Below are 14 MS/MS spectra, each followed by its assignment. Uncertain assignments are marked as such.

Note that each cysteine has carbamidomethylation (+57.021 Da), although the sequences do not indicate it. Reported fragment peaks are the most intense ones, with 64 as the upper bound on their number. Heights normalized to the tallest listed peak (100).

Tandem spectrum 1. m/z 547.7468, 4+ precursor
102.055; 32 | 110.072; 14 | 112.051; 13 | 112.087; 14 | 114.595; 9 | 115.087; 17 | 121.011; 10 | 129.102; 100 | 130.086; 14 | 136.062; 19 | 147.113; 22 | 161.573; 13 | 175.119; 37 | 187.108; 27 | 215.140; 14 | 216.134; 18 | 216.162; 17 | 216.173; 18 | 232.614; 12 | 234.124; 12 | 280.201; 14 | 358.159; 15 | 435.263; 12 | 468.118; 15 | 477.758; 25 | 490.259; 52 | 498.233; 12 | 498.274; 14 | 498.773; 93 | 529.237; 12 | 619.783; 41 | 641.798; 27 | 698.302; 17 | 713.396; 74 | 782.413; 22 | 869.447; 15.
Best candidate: unidentified

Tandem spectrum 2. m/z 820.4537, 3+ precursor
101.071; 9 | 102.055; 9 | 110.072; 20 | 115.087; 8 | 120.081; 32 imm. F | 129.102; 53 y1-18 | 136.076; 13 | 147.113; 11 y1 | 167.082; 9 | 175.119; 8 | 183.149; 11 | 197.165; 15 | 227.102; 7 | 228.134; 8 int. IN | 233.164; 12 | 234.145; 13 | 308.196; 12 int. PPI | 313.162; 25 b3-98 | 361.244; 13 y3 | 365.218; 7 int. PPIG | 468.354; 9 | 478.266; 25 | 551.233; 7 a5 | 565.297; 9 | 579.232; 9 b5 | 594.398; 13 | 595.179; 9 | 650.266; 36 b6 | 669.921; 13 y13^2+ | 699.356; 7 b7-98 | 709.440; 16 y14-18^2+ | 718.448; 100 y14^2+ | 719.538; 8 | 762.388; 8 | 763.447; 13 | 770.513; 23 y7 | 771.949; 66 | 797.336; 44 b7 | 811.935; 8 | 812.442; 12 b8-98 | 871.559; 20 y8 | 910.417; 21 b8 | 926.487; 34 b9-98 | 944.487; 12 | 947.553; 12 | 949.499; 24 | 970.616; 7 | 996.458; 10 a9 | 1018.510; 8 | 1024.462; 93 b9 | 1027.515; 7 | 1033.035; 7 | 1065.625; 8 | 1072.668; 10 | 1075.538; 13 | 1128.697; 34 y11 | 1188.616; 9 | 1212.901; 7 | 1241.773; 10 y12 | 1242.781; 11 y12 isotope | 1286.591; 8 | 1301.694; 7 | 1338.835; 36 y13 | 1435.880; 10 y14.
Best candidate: RSS(+79.97)PAAFINPPIGTVTPALKLTK
How sure: 0.80
Other candidates: RS(+79.97)SPAAFINPPIGTVTPALKLTK (prob. 0.20)
Positional isomers that this scan does not fully resolve.

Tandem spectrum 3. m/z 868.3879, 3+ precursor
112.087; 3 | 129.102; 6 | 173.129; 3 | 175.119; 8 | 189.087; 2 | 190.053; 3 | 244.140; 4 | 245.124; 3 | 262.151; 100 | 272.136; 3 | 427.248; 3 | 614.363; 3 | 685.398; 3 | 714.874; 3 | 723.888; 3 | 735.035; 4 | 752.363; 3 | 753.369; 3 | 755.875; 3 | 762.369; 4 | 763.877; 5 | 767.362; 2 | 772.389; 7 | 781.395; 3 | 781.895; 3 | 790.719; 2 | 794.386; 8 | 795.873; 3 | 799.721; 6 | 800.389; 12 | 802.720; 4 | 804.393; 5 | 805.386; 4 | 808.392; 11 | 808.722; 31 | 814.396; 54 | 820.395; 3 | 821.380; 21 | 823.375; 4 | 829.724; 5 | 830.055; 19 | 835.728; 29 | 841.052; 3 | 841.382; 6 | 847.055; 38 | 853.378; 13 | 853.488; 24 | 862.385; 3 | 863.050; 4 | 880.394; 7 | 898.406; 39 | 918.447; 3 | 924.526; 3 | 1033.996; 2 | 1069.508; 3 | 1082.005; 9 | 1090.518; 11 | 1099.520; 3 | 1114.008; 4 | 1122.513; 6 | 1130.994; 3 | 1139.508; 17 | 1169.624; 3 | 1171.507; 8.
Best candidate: no confident match

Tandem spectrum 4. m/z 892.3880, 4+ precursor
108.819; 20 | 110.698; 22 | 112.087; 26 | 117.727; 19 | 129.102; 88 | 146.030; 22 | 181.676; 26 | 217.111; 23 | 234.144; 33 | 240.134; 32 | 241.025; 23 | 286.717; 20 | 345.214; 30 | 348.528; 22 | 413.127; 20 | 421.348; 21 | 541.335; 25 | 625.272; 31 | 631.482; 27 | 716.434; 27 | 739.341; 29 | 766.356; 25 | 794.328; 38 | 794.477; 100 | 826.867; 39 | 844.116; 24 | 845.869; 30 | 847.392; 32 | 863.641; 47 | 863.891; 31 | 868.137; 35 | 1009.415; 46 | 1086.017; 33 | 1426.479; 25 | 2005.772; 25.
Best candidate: not identified

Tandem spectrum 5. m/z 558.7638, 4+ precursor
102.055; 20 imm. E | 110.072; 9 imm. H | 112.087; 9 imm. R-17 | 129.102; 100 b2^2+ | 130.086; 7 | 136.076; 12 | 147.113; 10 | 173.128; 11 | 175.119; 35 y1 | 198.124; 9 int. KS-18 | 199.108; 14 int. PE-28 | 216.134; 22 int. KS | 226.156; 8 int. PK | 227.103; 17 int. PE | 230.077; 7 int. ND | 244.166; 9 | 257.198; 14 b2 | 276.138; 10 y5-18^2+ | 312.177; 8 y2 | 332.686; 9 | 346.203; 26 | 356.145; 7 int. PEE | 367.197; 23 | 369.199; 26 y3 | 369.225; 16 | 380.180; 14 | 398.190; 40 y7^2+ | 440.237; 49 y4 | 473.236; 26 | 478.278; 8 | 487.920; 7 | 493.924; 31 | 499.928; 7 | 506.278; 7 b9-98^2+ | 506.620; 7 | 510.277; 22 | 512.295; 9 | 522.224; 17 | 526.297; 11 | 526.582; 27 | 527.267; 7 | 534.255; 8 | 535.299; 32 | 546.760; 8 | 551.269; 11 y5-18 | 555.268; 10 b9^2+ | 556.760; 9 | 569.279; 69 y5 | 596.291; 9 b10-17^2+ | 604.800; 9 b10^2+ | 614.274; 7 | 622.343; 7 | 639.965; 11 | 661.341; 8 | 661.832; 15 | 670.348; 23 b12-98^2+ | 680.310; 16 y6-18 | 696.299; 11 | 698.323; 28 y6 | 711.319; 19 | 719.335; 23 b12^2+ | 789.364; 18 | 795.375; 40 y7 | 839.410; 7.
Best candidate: KKST(+79.97)PKEETVNDPEEAGHR
How sure: 0.55
Other candidates: KKS(+79.97)TPKEETVNDPEEAGHR (prob. 0.20); KKSTPKEET(+79.97)VNDPEEAGHR (prob. 0.20)
Positional isomers that this scan does not fully resolve.

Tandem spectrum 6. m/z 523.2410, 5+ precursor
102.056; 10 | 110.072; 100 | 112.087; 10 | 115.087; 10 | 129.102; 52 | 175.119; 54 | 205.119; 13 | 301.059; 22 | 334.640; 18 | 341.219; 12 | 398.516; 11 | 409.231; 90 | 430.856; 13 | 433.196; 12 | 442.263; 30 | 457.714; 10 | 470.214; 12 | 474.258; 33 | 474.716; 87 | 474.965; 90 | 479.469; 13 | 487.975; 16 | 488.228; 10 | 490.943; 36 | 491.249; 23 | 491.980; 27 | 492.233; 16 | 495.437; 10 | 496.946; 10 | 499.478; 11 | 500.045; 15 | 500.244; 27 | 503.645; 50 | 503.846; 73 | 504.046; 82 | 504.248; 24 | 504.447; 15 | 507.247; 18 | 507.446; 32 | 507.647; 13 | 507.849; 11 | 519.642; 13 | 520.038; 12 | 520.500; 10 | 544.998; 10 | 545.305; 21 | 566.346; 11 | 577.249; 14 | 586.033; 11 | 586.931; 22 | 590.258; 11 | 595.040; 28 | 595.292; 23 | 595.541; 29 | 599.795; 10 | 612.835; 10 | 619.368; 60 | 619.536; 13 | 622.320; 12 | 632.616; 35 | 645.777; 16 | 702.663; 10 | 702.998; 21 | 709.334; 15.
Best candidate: no confident match

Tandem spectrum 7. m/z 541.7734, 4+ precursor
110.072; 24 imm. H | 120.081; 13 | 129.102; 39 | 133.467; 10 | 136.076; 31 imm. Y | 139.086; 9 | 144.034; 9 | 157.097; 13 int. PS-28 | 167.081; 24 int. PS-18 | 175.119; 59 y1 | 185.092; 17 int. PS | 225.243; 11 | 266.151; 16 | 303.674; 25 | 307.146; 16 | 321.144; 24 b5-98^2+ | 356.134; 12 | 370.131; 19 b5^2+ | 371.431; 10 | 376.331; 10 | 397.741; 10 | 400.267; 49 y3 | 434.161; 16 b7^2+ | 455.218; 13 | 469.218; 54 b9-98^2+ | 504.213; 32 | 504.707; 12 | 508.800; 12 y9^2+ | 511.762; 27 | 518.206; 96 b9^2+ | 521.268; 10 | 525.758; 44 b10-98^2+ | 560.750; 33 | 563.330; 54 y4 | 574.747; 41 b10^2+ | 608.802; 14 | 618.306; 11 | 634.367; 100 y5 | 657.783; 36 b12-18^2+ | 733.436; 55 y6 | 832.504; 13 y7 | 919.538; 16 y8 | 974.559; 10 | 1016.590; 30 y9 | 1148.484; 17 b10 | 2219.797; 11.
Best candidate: RYS(+79.97)DHAGPAIPSVVAYPKR
How sure: 0.99
Theoretical neutral mass: 2163.0626 Da

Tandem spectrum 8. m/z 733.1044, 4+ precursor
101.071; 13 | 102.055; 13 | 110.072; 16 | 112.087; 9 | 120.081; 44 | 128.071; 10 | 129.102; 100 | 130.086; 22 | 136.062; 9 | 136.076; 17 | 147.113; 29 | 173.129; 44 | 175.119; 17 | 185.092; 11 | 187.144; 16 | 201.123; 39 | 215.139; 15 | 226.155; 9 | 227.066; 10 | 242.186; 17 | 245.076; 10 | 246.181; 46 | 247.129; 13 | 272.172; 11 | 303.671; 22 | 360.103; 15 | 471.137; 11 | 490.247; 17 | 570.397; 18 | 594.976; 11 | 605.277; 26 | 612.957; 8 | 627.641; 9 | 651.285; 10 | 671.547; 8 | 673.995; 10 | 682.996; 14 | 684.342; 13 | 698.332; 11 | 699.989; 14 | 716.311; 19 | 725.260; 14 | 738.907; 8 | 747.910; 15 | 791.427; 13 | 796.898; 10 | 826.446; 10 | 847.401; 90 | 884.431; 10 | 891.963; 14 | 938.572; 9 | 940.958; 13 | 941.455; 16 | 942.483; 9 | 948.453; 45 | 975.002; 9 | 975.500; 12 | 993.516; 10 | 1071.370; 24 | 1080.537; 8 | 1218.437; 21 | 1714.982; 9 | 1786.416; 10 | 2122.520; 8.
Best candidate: no reliable match

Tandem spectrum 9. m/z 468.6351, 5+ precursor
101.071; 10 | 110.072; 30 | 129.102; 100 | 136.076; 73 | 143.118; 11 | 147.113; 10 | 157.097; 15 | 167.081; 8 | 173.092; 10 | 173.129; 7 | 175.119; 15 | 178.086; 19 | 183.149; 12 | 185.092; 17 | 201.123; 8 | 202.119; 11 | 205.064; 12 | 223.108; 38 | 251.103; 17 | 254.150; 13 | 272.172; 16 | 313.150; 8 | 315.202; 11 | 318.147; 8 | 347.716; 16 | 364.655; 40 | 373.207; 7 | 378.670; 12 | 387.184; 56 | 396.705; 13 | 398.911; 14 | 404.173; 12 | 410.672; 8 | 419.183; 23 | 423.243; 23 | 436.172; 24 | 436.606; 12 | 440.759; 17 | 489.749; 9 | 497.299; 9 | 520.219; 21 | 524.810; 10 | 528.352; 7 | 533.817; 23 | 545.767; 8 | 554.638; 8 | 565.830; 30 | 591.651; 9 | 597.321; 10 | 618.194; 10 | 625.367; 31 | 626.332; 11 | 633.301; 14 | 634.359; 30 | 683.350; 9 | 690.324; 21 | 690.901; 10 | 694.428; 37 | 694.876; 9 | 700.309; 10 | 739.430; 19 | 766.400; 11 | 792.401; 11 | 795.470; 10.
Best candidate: no reliable match

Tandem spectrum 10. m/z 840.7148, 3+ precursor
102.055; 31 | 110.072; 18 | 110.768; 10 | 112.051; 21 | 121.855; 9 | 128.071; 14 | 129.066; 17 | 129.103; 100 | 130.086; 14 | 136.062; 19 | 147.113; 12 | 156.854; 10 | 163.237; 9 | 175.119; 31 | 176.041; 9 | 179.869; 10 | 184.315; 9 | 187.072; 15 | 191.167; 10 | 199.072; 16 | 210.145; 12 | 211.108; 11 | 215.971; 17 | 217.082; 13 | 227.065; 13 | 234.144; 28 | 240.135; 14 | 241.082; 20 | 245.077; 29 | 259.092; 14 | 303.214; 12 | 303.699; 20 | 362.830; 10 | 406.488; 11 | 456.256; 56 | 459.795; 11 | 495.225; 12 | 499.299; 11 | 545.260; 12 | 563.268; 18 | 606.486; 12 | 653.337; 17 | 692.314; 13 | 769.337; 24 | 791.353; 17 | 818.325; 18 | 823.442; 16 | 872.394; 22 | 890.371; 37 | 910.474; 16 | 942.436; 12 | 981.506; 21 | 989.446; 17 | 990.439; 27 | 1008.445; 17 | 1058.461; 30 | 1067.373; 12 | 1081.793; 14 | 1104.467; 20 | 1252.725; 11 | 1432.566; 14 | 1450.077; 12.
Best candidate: unknown

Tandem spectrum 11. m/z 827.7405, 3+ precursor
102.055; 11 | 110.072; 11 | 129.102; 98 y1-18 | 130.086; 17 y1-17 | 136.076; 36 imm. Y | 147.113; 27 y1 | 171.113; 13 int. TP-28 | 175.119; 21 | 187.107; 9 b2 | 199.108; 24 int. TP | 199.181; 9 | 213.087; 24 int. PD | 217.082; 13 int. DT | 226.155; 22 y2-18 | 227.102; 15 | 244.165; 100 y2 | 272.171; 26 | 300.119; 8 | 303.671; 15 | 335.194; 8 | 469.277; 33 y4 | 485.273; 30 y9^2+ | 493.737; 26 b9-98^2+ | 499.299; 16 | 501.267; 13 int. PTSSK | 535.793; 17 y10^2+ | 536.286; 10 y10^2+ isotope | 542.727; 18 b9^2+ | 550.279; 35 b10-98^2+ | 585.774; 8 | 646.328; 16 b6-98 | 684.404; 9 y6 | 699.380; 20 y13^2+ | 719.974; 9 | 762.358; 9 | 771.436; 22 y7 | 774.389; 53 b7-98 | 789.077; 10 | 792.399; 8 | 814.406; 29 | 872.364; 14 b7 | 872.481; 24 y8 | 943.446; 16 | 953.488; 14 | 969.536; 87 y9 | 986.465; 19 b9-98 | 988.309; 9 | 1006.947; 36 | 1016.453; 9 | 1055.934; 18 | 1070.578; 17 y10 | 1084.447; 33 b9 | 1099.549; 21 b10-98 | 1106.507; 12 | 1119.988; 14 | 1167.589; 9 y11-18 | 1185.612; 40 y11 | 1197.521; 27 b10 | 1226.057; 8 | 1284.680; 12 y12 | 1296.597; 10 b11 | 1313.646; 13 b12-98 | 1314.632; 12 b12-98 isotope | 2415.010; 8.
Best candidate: VSYRAS(+79.97)QPDLVDTPTSSKPQPK
How sure: 0.85
Other candidates: VS(+79.97)YRASQPDLVDTPTSSKPQPK (prob. 0.10)
Positional isomers that this scan does not fully resolve.
Theoretical neutral mass: 2480.1948 Da

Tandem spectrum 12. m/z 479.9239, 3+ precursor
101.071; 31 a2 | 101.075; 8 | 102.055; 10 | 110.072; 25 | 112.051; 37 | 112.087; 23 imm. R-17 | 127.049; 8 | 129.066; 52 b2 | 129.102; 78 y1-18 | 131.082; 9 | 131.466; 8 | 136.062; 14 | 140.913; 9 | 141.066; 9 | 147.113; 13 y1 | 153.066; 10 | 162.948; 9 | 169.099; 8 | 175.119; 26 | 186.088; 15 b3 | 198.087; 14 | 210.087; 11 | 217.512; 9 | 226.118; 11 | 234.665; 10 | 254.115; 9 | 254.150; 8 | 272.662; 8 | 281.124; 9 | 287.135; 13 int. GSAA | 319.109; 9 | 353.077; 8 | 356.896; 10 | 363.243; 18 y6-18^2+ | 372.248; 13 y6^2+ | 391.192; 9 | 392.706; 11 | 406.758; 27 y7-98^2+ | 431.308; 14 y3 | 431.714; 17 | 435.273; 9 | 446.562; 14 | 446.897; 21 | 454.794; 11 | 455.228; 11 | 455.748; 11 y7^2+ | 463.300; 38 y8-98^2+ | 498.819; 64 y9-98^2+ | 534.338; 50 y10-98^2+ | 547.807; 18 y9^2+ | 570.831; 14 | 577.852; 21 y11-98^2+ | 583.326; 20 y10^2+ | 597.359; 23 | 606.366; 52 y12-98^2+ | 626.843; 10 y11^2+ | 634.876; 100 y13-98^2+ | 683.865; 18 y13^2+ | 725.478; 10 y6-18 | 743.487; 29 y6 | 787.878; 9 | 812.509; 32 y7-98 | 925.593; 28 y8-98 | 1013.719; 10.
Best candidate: AGGSAALS(+79.97)PSKKRK
How sure: 0.99
Theoretical neutral mass: 1436.7501 Da

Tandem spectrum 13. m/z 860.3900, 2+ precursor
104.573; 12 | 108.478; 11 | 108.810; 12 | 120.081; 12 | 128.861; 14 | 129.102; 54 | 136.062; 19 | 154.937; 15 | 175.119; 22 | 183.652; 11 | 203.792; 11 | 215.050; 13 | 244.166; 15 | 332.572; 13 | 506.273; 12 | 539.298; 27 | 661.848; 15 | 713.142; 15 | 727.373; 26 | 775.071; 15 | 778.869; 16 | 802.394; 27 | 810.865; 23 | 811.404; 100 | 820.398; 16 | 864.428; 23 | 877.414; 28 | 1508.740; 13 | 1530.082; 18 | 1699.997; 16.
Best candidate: no confident match

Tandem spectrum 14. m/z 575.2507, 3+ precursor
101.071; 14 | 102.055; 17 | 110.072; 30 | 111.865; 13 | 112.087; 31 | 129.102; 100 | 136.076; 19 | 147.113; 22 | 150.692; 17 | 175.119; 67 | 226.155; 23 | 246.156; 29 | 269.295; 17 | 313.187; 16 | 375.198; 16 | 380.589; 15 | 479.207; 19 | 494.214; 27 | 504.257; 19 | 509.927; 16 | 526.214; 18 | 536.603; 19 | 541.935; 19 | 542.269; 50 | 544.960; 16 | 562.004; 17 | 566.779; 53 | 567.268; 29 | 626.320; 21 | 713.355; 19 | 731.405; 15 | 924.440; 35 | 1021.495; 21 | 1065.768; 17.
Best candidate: unknown

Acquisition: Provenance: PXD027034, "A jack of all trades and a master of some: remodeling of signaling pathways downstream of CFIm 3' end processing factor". The analysed material came from Homo sapiens. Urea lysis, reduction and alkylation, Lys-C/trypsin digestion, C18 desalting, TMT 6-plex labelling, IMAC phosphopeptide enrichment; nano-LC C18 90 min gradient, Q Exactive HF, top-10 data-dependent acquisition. MS/MS acquired on Q Exactive HF.